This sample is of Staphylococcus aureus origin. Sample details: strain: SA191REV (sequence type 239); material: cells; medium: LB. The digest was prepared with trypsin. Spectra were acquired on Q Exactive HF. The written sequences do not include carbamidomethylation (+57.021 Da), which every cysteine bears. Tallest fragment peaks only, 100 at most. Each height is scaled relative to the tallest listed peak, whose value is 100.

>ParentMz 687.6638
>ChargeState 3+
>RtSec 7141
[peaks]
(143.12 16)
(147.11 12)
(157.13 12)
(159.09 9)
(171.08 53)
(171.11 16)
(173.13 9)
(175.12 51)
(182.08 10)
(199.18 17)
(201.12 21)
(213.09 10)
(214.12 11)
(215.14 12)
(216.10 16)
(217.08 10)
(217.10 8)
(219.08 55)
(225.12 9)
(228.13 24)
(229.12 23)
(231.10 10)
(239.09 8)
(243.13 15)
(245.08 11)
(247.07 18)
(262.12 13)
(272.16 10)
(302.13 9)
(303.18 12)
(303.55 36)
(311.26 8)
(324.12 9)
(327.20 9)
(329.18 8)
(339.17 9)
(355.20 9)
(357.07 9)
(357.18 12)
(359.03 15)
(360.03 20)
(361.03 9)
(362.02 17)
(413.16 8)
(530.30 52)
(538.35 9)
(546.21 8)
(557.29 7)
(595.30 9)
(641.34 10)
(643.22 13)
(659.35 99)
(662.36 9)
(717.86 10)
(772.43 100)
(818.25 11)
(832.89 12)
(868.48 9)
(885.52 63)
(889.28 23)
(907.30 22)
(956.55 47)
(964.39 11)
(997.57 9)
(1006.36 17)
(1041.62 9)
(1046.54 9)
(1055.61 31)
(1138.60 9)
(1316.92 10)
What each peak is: 175.12 -> y(1) +R, 303.18 -> y(2) +Q, 530.30 -> y(4) +NI, 659.35 -> y(5) +E, 772.43 -> y(6) +I, 885.52 -> y(7) +L, 956.55 -> y(8) +A, 1055.61 -> y(9) +V, 247.07 -> b(2) +DM, 907.30 -> b(8), 1006.36 -> b(9) +V, 641.34 -> y(5)-18, 868.48 -> y(7)-17, 818.25 -> b(7)-18, 889.28 -> b(8)-18, 219.08 -> a(2), 143.12 -> int AV-28, 171.11 -> int AV, 213.09 -> int ET-18, 215.14 -> int IE-28, 217.08 -> int DE-28, 225.12 -> int IE-18, 228.13 -> int NI, 231.10 -> int ET, 243.13 -> int IE, 245.08 -> int DE, 272.16 -> int TAV, 302.13 -> int ETA, 339.17 -> int IEN-18, 357.18 -> int IEN
Peptide matches: {"DMDDEETAVVALIENIQR": "secure, 99%"}
Molecular formula: C85H141N23O34S; Calculated monoisotopic mass: 2059.9732 Da; Precursor error: -1.8 ppm; Bond coverage: 10 of 17; Residues the ladder does not order: D1-M2, D3-A8, N15-I16